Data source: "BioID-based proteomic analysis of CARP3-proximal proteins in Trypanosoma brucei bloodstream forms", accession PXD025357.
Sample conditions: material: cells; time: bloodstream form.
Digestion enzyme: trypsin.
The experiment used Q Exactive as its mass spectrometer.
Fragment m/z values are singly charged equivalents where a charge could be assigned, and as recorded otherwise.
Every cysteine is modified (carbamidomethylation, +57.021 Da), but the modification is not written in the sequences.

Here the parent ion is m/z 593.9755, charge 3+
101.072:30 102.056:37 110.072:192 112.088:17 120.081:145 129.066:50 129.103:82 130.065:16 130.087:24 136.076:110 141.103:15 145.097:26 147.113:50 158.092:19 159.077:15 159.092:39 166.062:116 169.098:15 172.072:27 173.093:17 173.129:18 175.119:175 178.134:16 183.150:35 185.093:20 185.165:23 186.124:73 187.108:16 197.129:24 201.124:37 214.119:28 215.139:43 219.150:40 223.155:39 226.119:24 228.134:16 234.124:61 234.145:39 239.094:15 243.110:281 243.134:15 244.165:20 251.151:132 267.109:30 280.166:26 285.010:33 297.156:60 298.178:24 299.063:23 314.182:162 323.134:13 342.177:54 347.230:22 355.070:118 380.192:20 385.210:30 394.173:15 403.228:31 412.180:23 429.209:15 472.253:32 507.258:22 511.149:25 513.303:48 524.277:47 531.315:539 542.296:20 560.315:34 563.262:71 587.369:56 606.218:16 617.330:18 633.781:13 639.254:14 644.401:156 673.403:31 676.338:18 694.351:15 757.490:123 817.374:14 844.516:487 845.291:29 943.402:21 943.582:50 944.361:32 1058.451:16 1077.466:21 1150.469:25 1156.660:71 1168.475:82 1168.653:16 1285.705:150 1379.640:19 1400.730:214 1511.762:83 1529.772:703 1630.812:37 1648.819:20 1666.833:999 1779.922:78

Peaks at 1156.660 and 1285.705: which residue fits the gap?
gap=129.045; residue=glutamate (E); residue mass=129.043

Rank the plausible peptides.
IHEDEQGLRDWILR [99%]

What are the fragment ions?
175.119 y1 +R, 587.369 y4 +WIL, 1156.660 y9, 1285.705 y10 +E, 1400.730 y11 +D, 1529.772 y12 +E, 1666.833 y13 +H, 251.151 b2 +IH, 380.192 b3 +E, 1379.640 b11, 158.092 y1-17, 1511.762 y12-18, 1648.819 y13-18, 223.155 a2, 1779.922 precursor, 101.072 immonium Q, 102.056 immonium E, 110.072 immonium H, 112.088 immonium R-17, 159.092 immonium W

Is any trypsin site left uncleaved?
1 found, after R9.

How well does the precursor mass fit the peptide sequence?
m/z (calc) = 593.9761; error = -1.0 ppm.